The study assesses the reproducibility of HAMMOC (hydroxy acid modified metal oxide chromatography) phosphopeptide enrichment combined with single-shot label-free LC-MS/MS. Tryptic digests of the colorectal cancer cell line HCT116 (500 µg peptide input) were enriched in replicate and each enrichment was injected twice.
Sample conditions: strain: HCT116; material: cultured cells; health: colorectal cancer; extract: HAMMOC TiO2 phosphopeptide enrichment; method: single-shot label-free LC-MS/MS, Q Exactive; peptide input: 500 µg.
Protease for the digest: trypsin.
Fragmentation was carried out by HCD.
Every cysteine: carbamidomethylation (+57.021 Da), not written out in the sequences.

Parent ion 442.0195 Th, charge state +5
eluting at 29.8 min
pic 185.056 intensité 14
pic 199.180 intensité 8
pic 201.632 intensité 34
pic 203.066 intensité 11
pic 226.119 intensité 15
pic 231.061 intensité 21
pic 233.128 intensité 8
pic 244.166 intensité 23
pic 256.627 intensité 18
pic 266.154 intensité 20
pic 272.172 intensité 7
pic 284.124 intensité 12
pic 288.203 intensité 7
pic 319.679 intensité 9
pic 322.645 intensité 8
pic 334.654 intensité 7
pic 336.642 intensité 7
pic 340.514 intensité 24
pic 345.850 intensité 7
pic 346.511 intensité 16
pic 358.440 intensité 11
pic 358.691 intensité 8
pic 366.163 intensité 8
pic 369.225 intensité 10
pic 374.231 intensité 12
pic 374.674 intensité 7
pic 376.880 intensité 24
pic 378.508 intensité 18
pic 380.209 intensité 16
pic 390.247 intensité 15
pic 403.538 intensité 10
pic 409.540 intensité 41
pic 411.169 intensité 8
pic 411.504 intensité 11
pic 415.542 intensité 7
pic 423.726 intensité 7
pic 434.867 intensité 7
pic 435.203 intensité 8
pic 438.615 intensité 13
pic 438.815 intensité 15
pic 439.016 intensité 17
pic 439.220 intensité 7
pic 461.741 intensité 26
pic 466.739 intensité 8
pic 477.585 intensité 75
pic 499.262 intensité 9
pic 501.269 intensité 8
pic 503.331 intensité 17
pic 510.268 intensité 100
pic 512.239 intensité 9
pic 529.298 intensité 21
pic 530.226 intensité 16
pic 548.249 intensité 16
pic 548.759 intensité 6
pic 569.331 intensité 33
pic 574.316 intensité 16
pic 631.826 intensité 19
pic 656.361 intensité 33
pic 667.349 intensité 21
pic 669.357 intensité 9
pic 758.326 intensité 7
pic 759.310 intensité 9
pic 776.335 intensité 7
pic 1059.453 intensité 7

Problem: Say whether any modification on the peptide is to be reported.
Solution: No, nothing to report.

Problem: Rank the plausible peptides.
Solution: KREDCSPADKPYIDEARR, confident

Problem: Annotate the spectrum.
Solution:
  201.632 y3^2+
  256.627 b4-17^2+
  266.154 y4^2+
  284.124 int(PAD)
  336.642 b5-17^2+
  340.514 y8^3+
  380.209 y6^2+
  438.615 prec-17^5+
  438.815 prec-17^5+ M+1
  439.016 prec-17^5+ M+2
  439.220 prec-17^5+ M+3
  461.741 y7^2+
  477.585 y12^3+
  510.268 y8^2+
  530.226 b9^2+
  574.316 y9^2+
  631.826 y10^2+
  667.349 y11^2+
  758.326 b6-18
  759.310 b6-17
  776.335 b6
  1059.453 b9

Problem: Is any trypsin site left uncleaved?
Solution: Yes; the enzyme missed 3, after K1, R2 and R17.